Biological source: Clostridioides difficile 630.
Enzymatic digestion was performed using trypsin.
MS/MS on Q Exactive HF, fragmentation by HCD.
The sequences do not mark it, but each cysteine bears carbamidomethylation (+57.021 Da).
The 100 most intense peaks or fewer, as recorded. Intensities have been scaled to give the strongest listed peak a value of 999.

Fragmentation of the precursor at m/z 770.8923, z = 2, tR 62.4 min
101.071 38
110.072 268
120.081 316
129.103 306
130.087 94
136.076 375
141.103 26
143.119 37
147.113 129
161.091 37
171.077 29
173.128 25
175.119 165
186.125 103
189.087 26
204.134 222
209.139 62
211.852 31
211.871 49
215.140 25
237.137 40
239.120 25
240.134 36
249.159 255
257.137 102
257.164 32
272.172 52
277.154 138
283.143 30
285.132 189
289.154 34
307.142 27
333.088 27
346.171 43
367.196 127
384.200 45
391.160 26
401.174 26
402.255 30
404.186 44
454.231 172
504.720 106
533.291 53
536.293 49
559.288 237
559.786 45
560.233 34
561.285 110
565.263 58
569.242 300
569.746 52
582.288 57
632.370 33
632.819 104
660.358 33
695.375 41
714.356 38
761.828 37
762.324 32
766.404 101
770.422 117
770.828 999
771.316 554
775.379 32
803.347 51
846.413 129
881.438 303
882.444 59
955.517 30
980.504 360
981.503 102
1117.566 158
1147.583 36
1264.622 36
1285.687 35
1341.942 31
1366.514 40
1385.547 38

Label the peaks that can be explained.
147.11: y1 +K, 204.13: y2 +G, 367.20: y3 +Y, 454.23: y4 +S, 582.29: y5 +Q, 695.38: y6 +I, 766.40: y7 +A, 881.44: y8 +D, 980.50: y9 +V, 1117.57: y10 +H, 559.29: y10++, 1264.62: y11 +F, 632.82: y11++, 714.36: y12++ +Y, 277.15: b2 +IY, 561.29: b4 +FH, 660.36: b5 +V, 775.38: b6 +D, 846.41: b7 +A, 129.10: y1-H2O, 130.09: y1-NH3, 186.13: y2-H2O, 565.26: y5-NH3, 249.16: a2, 533.29: a4, 209.14: int(HV-CO), 237.14: int(HV), 101.07: imm Q, 110.07: imm H, 120.08: imm F, 136.08: imm Y, 559.79: y10++ M+1, 882.44: y8 M+1, 981.50: y9 M+1

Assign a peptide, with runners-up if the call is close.
IYFHVDAIQSYGK
Confidence in the match: 0.99

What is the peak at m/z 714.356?
The ion at m/z 714.356 is y12++, corresponding to the last 12 residues (YFHVDAIQSYGK), charge 2+.